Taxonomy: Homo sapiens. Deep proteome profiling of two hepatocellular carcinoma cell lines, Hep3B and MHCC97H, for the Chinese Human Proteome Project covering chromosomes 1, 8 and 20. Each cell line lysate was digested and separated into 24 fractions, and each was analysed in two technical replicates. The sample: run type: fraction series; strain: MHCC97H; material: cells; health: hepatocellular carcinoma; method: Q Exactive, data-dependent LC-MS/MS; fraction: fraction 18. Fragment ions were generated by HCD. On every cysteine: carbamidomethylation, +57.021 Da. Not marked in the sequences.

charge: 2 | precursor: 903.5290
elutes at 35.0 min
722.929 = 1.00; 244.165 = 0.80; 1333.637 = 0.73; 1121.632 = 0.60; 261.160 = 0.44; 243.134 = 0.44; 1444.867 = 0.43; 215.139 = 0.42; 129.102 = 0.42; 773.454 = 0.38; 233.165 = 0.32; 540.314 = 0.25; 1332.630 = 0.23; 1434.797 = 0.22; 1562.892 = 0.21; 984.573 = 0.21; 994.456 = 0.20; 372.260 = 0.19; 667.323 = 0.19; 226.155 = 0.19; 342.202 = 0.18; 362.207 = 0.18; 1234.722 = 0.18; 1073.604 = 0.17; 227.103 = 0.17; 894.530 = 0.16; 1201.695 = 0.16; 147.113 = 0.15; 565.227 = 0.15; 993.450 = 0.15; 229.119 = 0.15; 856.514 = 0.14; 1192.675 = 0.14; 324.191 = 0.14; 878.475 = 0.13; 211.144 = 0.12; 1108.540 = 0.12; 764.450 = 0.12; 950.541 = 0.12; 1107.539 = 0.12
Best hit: IFTPLLHQIELEKPK (prob. 99%)
PTMs: none; Precursor mass error: -0.9 ppm; Bonds covered: 10 of 14
Fragment assignments: 129.102 [y(1)-H2O], 147.113 [y(1)], 211.144 [int. PL], 226.155 [y(2)-H2O], 233.165 [a(2)], 244.165 [y(2)], 261.160 [b(2)], 362.207 [b(3)], 372.260 [y(3)], 722.929 [y(12)++], 764.450 [y(13)-H2O++], 773.454 [y(13)++], 856.514 [y(7)], 894.530 [p-H2O++], 950.541 [b(8)], 984.573 [y(8)], 1121.632 [y(9)], 1192.675 [b(10)], 1234.722 [y(10)], 1434.797 [b(12)], 1562.892 [b(13)]
Probable co-eluting peptide: EIVEPELSIEVCEEK (2+, m/z 901.94): 243.134 [b(2)], 342.202 [b(3)], 565.227 [y(4)], 993.450 [y(8)], 1332.630 [y(11)]